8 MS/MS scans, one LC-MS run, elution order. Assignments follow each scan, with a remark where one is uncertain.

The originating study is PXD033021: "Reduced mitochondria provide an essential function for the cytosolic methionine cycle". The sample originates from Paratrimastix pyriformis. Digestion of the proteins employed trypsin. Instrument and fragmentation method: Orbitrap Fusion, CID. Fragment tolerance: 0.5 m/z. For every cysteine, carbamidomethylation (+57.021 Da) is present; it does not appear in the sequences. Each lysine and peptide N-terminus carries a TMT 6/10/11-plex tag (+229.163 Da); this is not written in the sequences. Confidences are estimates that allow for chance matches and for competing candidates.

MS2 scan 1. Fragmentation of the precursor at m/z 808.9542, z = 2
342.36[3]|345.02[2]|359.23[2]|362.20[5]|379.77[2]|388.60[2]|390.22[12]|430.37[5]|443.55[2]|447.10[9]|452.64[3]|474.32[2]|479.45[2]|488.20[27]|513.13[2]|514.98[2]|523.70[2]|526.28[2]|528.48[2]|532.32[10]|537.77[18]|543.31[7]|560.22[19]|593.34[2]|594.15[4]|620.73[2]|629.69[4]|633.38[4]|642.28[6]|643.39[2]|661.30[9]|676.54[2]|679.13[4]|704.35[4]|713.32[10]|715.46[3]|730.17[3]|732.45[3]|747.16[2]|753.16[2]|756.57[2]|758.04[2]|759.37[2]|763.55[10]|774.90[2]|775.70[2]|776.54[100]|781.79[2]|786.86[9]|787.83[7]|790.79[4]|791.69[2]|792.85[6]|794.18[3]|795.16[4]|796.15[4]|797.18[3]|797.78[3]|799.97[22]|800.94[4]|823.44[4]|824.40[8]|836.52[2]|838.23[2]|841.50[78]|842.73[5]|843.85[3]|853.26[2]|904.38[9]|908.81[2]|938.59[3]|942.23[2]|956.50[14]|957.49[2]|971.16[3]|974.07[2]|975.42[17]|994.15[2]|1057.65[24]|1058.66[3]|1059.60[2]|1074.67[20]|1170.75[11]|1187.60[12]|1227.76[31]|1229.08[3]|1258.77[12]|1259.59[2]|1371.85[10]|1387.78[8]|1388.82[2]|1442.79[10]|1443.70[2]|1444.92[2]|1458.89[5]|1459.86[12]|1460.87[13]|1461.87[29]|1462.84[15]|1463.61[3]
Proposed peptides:
1. CGLTDQAVLALAR	99%
Modified residues: only the fixed ones
Molecular formula: C66[13C]4H122N19[15N]O21S
Bonds covered: 12 of 12
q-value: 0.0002
Explained peaks: 776.54 -> b5, 841.50 -> y8, 1227.76 -> y12, 1057.65 -> y10, 799.97 -> parent-H2O^2, 1074.67 -> b8, 560.22 -> b3, 975.42 -> b7, 956.50 -> y9, 390.22 -> b1, 1258.77 -> b10, 1187.60 -> b9, 1170.75 -> y11, 713.32 -> y7, 1371.85 -> b11, 1442.79 -> b12, 532.32 -> a3, 661.30 -> b4, 447.10 -> b2, 904.38 -> b6, 543.31 -> y5, 362.20 -> a1, 430.37 -> y4, 633.38 -> a4, 938.59 -> y9-H2O, 1058.66 -> y10 M+1, 526.28 -> y5-NH3, 359.23 -> y3, 1259.59 -> b10 M+1, 1443.70 -> b12 M+1

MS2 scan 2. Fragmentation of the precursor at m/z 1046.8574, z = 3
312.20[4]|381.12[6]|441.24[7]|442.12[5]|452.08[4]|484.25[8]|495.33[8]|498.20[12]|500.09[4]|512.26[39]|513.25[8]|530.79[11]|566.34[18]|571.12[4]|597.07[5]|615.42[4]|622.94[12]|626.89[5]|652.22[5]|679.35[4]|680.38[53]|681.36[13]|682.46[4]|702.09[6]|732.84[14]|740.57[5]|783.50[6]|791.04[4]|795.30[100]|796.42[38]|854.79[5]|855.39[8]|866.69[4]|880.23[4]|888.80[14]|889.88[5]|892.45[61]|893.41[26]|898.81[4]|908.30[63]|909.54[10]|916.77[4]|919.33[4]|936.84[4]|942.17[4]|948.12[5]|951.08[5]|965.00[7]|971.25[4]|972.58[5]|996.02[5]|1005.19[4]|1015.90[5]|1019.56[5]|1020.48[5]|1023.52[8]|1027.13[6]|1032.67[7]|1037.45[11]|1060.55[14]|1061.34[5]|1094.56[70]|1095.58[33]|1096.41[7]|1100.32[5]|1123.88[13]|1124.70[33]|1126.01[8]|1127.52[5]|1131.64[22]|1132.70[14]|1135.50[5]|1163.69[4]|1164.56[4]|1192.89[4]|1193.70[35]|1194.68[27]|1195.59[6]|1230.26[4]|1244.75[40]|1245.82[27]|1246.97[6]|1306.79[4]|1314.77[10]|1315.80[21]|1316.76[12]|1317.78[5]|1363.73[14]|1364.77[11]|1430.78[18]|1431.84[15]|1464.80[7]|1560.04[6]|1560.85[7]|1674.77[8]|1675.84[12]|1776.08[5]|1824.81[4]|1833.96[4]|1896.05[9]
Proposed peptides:
1. GPGAPAPDPAAIADEDTGIVGELPAEGEHR	99%
Modified residues: only the fixed ones
Molecular formula: C132[13C]4H213N36[15N]O48
Bonds covered: 17 of 29
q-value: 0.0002
Explained peaks: 795.30 -> y7, 1094.56 -> y10, 908.30 -> y8 or b18-H2O^2, 892.45 -> b8, 680.38 -> b6, 1244.75 -> b12, 512.26 -> b4, 796.42 -> y7 M+1, 1193.70 -> y11, 1095.58 -> y10 M+1, 1245.82 -> b12 M+1, 1194.68 -> y11 M+1, 893.41 -> b8 M+1, 1131.64 -> b11, 1315.80 -> b13, 1430.78 -> b14, 566.34 -> b11^2, 1431.84 -> b14 M+1, 732.84 -> y14^2, 1060.55 -> b10, 1363.73 -> y13, 1132.70 -> b11 M+1, 888.80 -> b17^2, 1123.88 -> y22^2, 622.94 -> b12^2, 1316.76 -> b13 M+1, 498.20 -> y4, 1364.77 -> y13 M+1, 1037.45 -> y9, 530.79 -> b10^2, 855.39 -> y16^2, 495.33 -> b9^2 or b4-NH3, 484.25 -> a4, 1674.77 -> b16, 513.25 -> b4 M+1, 1464.80 -> y14, 948.12 -> y18^2, 1019.56 -> y9-H2O, 312.20 -> y2, 1163.69 -> b23-H2O^2, 1306.79 -> y12, 1230.26 -> y24^2

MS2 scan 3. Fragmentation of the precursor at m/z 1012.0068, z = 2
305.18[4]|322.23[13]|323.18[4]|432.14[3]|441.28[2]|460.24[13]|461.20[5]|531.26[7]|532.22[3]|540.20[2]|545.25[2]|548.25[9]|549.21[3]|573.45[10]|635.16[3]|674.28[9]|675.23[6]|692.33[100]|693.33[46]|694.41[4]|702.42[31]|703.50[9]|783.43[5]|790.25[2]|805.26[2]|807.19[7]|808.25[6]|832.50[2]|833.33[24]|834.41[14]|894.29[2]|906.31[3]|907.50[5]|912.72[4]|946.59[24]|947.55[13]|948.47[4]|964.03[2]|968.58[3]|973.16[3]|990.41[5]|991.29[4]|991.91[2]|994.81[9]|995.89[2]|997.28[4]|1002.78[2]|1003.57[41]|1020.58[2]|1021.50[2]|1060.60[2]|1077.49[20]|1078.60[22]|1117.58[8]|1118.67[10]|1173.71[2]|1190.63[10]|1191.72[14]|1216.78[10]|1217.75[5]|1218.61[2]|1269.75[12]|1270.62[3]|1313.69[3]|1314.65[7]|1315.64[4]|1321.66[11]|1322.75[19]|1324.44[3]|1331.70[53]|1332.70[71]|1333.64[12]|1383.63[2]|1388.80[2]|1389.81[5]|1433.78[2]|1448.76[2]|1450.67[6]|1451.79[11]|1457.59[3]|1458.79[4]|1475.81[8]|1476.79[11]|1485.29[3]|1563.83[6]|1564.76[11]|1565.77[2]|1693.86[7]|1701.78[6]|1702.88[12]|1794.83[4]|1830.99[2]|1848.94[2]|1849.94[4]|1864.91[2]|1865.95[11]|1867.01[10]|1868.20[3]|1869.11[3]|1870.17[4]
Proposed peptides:
1. TELEMLGNVDGSPEFR	99%
Modified residues: only the fixed ones
Molecular formula: C84[13C]4H140N21[15N]O30S
Bonds covered: 13 of 15
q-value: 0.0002
Explained peaks: 692.33 -> y6, 1331.70 -> b10, 693.33 -> y6 M+1, 702.42 -> b4, 946.59 -> b6, 833.33 -> b5, 1077.49 -> y10, 834.41 -> b5 M+1, 460.24 -> b2, 947.55 -> b6 M+1, 322.23 -> y2, 1321.66 -> y12, 1216.78 -> b9, 1190.63 -> y11, 573.45 -> b3, 674.28 -> y6-H2O or a4, 548.25 -> y4, 703.50 -> b4 M+1, 1475.81 -> b12, 1117.58 -> b8, 531.26 -> y4-NH3, 1314.65 -> b10-NH3, 1563.83 -> y14, 1450.67 -> y13, 1701.78 -> b14, 461.20 -> b2 M+1, 1217.75 -> b9 M+1, 1458.79 -> b12-NH3, 1315.64 -> b10-NH3 M+1, 305.18 -> y2-NH3, 549.21 -> y4 M+1, 532.22 -> y4-NH3 M+1, 1313.69 -> b10-H2O, 1830.99 -> b15-H2O, 1848.94 -> b15, 1388.80 -> b11, 1020.58 -> y9

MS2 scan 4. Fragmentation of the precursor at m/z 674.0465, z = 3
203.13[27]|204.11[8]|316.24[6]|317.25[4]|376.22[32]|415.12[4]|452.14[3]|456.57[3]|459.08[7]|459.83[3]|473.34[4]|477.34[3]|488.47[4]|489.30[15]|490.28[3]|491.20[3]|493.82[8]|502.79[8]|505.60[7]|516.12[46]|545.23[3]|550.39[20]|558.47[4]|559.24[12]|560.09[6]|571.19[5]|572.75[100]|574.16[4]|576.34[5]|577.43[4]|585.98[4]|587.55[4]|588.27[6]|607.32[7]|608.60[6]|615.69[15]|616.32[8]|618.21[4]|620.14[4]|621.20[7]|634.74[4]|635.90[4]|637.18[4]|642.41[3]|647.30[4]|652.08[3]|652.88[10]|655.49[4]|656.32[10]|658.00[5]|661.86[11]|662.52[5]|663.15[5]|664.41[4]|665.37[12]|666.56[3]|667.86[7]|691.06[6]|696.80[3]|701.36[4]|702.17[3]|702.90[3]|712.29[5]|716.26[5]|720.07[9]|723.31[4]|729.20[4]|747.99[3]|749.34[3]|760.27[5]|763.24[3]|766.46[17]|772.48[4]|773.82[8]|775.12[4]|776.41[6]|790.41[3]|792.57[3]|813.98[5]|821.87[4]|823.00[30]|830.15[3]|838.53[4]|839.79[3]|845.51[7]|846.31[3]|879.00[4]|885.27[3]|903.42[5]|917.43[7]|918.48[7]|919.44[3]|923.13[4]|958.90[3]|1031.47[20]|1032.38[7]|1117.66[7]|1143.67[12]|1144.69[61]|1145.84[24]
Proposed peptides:
1. M(ox)LGPMQTLLDGEIK	60%
2. MLGPM(ox)QTLLDGEIK	30%
Positional isomers that this scan does not fully resolve.
Explained peaks (first sequence): 376.22 -> y1, 550.39 -> b8-H2O^2 or y8-H2O^2, 615.69 -> b9^2, 489.30 -> y2, 559.24 -> b8^2 or y8^2, 790.41 -> y5

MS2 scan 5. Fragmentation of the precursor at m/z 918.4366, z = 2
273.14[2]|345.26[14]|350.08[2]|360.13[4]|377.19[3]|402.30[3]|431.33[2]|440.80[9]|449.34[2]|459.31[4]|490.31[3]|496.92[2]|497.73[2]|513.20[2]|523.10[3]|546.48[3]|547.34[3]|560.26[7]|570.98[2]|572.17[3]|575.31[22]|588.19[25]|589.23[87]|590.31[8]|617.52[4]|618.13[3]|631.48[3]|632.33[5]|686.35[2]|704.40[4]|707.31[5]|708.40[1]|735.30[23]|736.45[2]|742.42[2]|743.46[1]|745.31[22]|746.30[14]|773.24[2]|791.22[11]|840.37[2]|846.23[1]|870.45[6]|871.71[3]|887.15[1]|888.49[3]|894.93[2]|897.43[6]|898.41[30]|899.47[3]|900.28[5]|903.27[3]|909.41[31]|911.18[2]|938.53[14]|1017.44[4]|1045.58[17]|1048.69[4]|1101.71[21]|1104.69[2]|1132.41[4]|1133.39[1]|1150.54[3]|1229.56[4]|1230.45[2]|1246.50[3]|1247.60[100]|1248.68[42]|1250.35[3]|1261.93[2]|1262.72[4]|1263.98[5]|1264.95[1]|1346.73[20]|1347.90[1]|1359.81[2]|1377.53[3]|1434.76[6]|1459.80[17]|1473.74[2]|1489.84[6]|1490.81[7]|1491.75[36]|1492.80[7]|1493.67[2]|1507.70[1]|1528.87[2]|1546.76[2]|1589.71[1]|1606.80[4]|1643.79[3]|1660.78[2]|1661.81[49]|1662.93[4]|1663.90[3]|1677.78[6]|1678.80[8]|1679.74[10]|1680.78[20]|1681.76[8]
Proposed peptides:
1. DGGEFYFSDVISDR	99%
Modified residues: only the fixed ones
Molecular formula: C79[13C]4H119N18[15N]O28
Bonds covered: 13 of 13
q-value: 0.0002
Explained peaks: 1247.60 -> b9, 589.23 -> y5, 1661.81 -> b13, 1248.68 -> y10, 1491.75 -> y13, 909.41 -> parent-H2O^2, 898.41 -> b6, 588.19 -> b4, 735.30 -> b5, 1101.71 -> y9, 1346.73 -> b10, 1459.80 -> b11, 1045.58 -> b7, 345.26 -> b1, 938.53 -> y8, 590.31 -> y5 M+1, 1492.80 -> y13 M+1, 560.26 -> a4, 1434.76 -> y12, 870.45 -> a6, 1662.93 -> b13 M+1, 360.13 -> y3-NH3, 459.31 -> b3, 704.40 -> y6, 1229.56 -> b9-H2O, 402.30 -> b2, 490.31 -> y4, 1643.79 -> b13-H2O, 377.19 -> y3, 899.47 -> b6 M+1, 431.33 -> a3, 1546.76 -> b12, 1528.87 -> b12-H2O, 1473.74 -> y13-H2O, 1230.45 -> b9-H2O M+1, 736.45 -> b5 M+1, 1347.90 -> b10 M+1

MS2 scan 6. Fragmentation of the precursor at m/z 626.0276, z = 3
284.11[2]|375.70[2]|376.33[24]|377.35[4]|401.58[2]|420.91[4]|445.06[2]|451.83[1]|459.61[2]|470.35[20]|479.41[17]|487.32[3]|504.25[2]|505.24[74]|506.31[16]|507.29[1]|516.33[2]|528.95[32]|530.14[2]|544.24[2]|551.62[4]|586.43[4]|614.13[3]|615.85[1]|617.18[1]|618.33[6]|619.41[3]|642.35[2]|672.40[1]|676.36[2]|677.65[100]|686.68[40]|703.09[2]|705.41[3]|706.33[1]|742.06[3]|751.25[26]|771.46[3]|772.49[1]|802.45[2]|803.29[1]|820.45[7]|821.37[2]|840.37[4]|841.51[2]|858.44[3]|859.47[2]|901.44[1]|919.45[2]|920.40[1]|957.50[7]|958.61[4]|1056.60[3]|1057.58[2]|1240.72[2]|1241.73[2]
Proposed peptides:
1. VAELESVVDSLEK	99%
Modified residues: only the fixed ones
Molecular formula: C77[13C]8H144N16[15N]2O28
Bonds covered: 7 of 12
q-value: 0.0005
Explained peaks: 677.65 -> b11-H2O^2, 505.24 -> y2, 686.68 -> b11^2, 528.95 -> b8^2, 751.25 -> b12^2, 376.33 -> y1, 470.35 -> b7-H2O^2, 479.41 -> b7^2, 506.31 -> y2 M+1, 957.50 -> b7, 820.45 -> y5, 377.35 -> y1 M+1, 958.61 -> b7 M+1, 420.91 -> b6-H2O^2, 586.43 -> b9^2, 840.37 -> b6-H2O, 705.41 -> y4, 742.06 -> b12-H2O^2, 771.46 -> b5, 487.32 -> y2-H2O, 1056.60 -> b8, 858.44 -> b6, 1240.72 -> b10-H2O, 841.51 -> b6-H2O M+1, 821.37 -> y5 M+1, 1241.73 -> b10-H2O M+1, 1057.58 -> b8 M+1, 859.47 -> b6 M+1, 772.49 -> b5 M+1, 706.33 -> y4 M+1

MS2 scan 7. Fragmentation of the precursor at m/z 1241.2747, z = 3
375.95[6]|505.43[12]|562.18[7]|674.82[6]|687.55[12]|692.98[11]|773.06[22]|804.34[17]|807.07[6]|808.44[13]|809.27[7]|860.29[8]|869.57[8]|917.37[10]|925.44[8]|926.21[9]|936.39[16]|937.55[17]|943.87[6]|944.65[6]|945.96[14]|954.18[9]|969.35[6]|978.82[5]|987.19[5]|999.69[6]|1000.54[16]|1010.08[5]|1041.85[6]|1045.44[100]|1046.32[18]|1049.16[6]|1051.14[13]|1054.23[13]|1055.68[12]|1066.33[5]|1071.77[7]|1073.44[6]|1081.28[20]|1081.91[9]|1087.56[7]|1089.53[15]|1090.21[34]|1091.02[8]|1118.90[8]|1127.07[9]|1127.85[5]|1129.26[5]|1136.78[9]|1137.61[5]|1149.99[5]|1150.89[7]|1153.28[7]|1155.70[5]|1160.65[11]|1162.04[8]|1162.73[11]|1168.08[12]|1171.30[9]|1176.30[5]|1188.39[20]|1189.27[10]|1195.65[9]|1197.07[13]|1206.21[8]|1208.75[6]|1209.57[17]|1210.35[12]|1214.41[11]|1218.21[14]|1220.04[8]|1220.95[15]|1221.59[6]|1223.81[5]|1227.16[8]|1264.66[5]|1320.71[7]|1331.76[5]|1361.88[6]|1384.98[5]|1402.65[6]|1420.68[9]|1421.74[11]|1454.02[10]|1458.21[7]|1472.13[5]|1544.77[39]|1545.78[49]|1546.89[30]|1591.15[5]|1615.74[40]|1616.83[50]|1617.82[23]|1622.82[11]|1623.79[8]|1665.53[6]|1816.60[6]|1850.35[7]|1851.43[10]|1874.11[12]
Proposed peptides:
1. GVTSTEIDEGTTTTGGIGTVAPSEFDEMFGEK	90%
Modified residues: only the fixed ones
Molecular formula: C154[13C]8H255N35[15N]2O60S
Bonds covered: 11 of 31
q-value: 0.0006
Explained peaks: 1045.44 -> b20-H2O^2, 1616.83 -> y12 M+1, 1615.74 -> y12, 1544.77 -> y11, 773.06 -> y11^2, 804.34 -> b6, 1089.53 -> b21^2, 1054.23 -> b20^2, 808.44 -> y12^2, 505.43 -> y2, 1622.82 -> b14, 917.37 -> b7, 954.18 -> b18^2, 1420.68 -> b12, 1623.79 -> b14 M+1, 925.44 -> b17^2, 562.18 -> y3, 969.35 -> y6, 1402.65 -> b12-H2O, 1129.26 -> b22-H2O^2

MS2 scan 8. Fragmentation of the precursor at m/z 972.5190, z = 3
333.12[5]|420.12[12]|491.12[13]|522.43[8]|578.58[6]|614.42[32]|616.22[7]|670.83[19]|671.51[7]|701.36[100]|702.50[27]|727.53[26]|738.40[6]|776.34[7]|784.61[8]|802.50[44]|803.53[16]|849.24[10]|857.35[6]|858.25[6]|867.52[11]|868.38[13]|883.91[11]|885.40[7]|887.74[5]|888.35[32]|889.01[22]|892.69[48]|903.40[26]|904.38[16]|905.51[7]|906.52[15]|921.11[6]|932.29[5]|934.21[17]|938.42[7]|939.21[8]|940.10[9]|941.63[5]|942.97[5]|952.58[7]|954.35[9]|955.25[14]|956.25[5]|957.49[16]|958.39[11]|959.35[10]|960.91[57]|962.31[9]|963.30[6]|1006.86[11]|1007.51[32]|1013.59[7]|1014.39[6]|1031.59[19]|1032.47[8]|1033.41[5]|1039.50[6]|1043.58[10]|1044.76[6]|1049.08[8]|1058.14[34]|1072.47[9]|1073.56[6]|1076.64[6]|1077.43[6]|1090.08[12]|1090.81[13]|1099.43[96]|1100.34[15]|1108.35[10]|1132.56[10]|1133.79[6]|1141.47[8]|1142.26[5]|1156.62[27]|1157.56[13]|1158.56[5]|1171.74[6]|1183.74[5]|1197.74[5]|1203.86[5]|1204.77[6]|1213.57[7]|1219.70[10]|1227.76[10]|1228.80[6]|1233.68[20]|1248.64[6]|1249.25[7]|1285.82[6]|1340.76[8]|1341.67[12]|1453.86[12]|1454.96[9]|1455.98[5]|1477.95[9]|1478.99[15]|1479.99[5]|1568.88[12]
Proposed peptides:
1. TGLDCPVAIALLDQSTGATTPIASGTR	99%
Modified residues: only the fixed ones
Molecular formula: C121[13C]4H212N33[15N]O43S
Bonds covered: 17 of 26
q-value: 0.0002
Explained peaks: 701.36 -> y7, 892.69 -> b15^2, 802.50 -> y8, 614.42 -> b10^2, 1007.51 -> b18^2, 1156.62 -> b9, 702.50 -> y7 M+1, 727.53 -> b12^2, 903.40 -> y9, 1031.59 -> y11, 934.21 -> b16-H2O^2, 904.38 -> y9 M+1, 957.49 -> y10-NH3, 803.53 -> y8 M+1, 1157.56 -> b9 M+1, 491.12 -> y5, 1453.86 -> b12, 1568.88 -> b13, 420.12 -> y4, 958.39 -> y10-NH3 M+1, 1108.35 -> b20^2, 1043.58 -> b8, 1227.76 -> b10, 1219.70 -> y13, 1132.56 -> y12, 849.24 -> b14^2, 1454.96 -> b12 M+1, 522.43 -> b8^2, 1340.76 -> b11, 1032.47 -> y11 M+1, 776.34 -> b5, 885.40 -> y9-H2O, 616.22 -> b4, 1228.80 -> b10 M+1, 1248.64 -> b23^2, 1044.76 -> b8 M+1, 333.12 -> y3, 942.97 -> b16^2